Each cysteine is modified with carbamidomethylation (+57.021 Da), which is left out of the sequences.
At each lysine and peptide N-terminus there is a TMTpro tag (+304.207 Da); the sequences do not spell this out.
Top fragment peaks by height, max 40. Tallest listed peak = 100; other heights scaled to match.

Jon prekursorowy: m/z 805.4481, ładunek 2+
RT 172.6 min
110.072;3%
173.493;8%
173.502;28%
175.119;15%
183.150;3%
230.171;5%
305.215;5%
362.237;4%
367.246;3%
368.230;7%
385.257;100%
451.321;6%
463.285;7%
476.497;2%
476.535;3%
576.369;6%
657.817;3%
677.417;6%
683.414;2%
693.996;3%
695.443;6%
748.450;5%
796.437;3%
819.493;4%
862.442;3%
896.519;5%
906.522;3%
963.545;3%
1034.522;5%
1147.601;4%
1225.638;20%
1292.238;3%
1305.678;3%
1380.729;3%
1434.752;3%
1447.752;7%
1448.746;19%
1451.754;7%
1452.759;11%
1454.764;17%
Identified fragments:
ion	m/z
y1	175.119
y3	385.257
y8	862.442
y10	1034.522
b1	362.237
b2	463.285
b3	576.369
b4	677.417
b5	748.450
b6	819.493
b7	906.522
b8	963.545
b10	1225.638
y3-H2O	367.246
y3-NH3	368.230
precursor-H2O^2	796.437
whole tag	305.215
Rank 1: GTITAASGFDPLR, 0.99
Mods: only the fixed ones; Elemental formula: C65[13C]7H117N17[15N]2O22; Theoretical neutral mass: 1608.8796 Da; Matched intensity: 56%; Protein: Annexin A11 (Anxa11, P97384); Protein positions: 190-202; Precursor neutral mass: 1608.882 Da

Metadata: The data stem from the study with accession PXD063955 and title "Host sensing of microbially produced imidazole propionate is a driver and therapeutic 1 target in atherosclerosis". Sample: Mus musculus. Cells lysed in 2% SDS/TCEP buffer with protease and phosphatase inhibitors, boiled, clarified; protein digested and analysed by LC-MS/MS on an Orbitrap Fusion, likely isobaric-labelled multiplexes with peptide fractions. Protein cleavage by trypsin. Which instrument and fragmentation? Orbitrap Fusion and HCD.